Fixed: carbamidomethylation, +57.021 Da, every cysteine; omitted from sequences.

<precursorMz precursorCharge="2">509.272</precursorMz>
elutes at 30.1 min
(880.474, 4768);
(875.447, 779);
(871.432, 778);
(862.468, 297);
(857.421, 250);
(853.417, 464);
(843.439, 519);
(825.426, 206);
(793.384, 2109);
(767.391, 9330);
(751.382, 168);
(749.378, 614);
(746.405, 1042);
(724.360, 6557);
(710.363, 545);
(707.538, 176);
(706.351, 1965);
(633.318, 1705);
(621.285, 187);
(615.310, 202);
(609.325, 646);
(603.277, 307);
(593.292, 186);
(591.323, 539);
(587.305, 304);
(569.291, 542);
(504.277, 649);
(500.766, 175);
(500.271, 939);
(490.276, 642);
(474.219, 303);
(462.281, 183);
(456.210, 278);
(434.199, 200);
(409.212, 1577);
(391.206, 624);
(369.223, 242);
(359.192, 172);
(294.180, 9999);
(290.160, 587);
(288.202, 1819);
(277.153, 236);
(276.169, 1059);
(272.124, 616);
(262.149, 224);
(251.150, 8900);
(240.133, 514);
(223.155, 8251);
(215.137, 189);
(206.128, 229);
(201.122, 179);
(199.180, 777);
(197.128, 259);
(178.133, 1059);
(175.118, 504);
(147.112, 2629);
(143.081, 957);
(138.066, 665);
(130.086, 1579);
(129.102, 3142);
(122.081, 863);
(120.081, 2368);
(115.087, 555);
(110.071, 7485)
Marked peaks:
- 147.112: y1
- 294.180: y2
- 710.363: y6
- 767.391: y7
- 880.474: y8
- 251.150: b2
- 724.360: b7
- 871.432: b8
- 129.102: y1-18
- 130.086: y1-17
- 276.169: y2-18
- 277.153: y2-17
- 749.378: y7-18
- 862.468: y8-18
- 290.160: b3-18
- 391.206: b4-18
- 490.276: b5-18
- 591.323: b6-18
- 706.351: b7-18
- 853.417: b8-18
- 223.155: a2
- 843.439: a8
- 201.122: int TV
- 359.192: int GTVT
- 110.071: imm. H
- 120.081: imm. F
Suggested sequence: HLGTVTDFK
Match confidence: 99%
Mods: none | Formula: C46H72N12O14 | Explained intensity: 77% | Protein: OX-2 membrane glycoprotein (CD200, P41217) | Residues: 218-226 | Stretches of unproven order: T4-D7

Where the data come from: Species: Homo sapiens. Fragmentation was done with HCD.